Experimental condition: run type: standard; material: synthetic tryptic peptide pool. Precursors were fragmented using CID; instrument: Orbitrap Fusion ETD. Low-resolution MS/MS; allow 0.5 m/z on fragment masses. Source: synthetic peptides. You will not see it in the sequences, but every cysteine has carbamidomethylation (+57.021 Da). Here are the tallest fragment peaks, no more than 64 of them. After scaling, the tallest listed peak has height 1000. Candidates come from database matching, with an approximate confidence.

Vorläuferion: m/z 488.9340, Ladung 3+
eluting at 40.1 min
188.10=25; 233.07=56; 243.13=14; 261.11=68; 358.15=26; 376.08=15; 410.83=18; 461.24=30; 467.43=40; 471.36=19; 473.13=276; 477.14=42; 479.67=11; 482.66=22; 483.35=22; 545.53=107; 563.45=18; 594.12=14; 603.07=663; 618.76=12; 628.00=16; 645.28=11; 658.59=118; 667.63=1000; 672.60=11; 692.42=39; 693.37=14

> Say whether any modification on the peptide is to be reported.
None to report.

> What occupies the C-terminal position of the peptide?
Lysine [K].

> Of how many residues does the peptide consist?
Its length is 13 residues.

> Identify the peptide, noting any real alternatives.
MEDGVLKEGFLVK
P(correct): 0.99
Not ruled out: n/a

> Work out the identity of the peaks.
a2	233.07
b2	261.11
y8 2+	467.43
y10 2+	545.53
y11 2+	603.07
y12-H2O 2+	658.59
y12 2+	667.63
y6	692.42
y6 isotope	693.37